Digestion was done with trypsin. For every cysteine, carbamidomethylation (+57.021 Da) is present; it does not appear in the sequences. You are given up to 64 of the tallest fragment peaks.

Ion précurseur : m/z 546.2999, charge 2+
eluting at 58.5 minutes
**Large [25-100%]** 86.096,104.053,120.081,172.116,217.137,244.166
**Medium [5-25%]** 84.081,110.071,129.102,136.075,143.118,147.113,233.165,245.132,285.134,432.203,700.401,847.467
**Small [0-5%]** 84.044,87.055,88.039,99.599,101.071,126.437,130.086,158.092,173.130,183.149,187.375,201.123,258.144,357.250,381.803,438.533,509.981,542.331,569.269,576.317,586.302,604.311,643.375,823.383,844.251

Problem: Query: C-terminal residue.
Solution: It is lysine (K).

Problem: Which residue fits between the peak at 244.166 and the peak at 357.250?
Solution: Observed 113.084, residue mass 113.084, matched to leucine or isoleucine (L/I).

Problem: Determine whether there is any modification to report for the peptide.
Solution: No.

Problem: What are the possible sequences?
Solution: {"MLFGTGQLPK": "firm"}

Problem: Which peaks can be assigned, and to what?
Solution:
ion	m/z
immonium Q-17	84.04
immonium K-17	84.08
immonium L/I	86.10
immonium Q	101.07
immonium M	104.05
immonium F	120.08
y1-18	129.10
y1-17	130.09
y1	147.11
a2	217.14
y2	244.17
b2	245.13
y3	357.25
y5	542.33
y6	643.38
y7	700.40
y8	847.47

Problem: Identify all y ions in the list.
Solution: y1, y2, y3, y5, y6, y7 and y8.

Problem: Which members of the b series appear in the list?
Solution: b2.

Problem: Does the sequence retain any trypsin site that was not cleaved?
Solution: Zero missed sites.